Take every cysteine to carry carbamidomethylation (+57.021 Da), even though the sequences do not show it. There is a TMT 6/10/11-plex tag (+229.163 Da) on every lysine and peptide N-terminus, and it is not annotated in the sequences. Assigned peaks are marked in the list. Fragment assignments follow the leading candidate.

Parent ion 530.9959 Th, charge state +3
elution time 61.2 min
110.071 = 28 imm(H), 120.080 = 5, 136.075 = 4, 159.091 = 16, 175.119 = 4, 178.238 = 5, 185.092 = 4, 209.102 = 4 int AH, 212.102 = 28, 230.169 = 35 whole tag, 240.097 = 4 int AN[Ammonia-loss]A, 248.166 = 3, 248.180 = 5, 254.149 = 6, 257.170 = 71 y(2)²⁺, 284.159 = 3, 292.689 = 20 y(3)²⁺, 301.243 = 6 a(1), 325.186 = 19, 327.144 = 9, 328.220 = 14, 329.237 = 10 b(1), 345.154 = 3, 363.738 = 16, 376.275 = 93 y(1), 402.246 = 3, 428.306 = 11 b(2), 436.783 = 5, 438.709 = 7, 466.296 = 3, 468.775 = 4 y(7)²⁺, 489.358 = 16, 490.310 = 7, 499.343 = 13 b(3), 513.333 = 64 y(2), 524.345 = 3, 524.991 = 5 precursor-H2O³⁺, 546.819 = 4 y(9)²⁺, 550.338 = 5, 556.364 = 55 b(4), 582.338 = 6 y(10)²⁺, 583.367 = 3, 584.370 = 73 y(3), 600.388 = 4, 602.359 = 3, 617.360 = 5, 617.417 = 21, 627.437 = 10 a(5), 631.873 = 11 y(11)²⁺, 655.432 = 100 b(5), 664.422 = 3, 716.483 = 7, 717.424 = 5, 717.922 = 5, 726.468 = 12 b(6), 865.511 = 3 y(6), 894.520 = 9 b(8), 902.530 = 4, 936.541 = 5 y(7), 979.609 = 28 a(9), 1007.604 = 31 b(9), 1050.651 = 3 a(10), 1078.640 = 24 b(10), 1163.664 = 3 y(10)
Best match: VVAGVAN[Ammonia-loss]ALAHK
Probability correct: 75%
Alternatives: none of these, 25%
Measured neutral mass: 1589.966 Da

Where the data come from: Species sampled: Felis catus. Sample details: material: kidney cortex. Protease: trypsin. Acquisition was done on Orbitrap Fusion Lumos.